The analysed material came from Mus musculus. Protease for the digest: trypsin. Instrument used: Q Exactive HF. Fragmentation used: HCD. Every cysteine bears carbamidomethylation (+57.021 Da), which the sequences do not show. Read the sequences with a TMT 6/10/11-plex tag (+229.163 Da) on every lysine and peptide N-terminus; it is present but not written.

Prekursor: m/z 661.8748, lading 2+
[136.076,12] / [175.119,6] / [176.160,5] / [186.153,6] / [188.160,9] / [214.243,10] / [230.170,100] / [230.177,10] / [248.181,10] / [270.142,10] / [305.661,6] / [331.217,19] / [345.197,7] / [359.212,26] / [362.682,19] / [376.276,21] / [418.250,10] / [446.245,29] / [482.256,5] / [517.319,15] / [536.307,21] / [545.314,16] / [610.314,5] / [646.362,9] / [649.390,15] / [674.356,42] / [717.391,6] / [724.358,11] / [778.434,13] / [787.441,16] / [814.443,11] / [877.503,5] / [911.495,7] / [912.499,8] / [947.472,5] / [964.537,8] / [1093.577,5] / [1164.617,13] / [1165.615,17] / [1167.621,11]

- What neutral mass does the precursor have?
  Take the m/z, subtract 1.00728, multiply what remains by 2, and you get 1321.735 Da.

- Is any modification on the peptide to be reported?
  Yes, deamidation on Q1.

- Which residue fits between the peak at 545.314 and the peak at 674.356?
  Delta = 129.042; match: glutamate (E) (residue mass 129.043).

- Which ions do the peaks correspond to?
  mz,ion
376.276,y1
536.307,y2
649.390,y3
778.434,y4
877.503,y5
964.537,y6
359.212,b1
446.245,b2
545.314,b3
674.356,b4
787.441,b5
947.472,b6
331.217,a1
418.250,a2
517.319,a3
646.362,a4
230.170,cleaved tag

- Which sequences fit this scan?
  Q(deam)SVELCK
Estimated probability: 0.99